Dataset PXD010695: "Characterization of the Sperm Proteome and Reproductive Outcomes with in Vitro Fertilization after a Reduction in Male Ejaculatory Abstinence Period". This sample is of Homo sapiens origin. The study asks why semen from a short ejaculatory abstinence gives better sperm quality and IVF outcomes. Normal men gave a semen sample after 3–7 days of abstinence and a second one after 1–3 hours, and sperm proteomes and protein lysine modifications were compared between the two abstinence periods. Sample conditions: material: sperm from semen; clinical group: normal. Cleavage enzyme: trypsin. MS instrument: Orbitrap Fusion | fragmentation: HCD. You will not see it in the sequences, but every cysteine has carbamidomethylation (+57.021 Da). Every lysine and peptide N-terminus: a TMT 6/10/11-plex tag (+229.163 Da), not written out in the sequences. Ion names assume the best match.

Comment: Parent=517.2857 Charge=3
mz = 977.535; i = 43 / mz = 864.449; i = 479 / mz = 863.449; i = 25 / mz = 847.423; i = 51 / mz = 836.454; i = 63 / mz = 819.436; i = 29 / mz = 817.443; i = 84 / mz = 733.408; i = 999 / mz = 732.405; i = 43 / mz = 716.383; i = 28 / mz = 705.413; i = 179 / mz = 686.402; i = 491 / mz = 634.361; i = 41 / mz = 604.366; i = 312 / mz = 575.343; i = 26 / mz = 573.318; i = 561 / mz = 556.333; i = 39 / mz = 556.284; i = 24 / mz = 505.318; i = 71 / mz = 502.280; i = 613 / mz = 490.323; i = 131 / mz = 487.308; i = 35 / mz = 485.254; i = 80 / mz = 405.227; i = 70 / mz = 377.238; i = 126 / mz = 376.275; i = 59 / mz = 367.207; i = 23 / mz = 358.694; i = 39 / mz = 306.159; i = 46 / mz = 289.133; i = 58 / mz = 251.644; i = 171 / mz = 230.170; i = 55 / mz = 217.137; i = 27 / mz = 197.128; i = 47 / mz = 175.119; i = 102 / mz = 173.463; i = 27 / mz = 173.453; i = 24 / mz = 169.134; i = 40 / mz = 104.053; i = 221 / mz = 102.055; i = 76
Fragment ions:
102.06  Imm-E
104.05  Imm-M
169.13  int(PV-28)
175.12  y1
197.13  int(PV)
230.17  tag ion
251.64  y4^2+
289.13  y2-17
306.16  y2
377.24  b1
405.23  y3
485.25  y4-17
490.32  b2
502.28  y4
573.32  y5
604.37  b3
686.40  y6
705.41  a4
716.38  b4-17
733.41  b4
817.44  y7
836.45  a5
847.42  b5-17
864.45  b5
977.54  b6
Peptide call: FLNEMIAPVMR, 0.99
Modified residues: only the fixed ones
Formula: C67[13C]4H117N16[15N]O17S2
Mass error: -0.4 ppm
Intensity explained: 91%
Backbone bonds with an ion: 10 of 10
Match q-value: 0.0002
From protein: Prenylcysteine oxidase 1 (PCYOX1, Q9UHG3)
Organism: Homo sapiens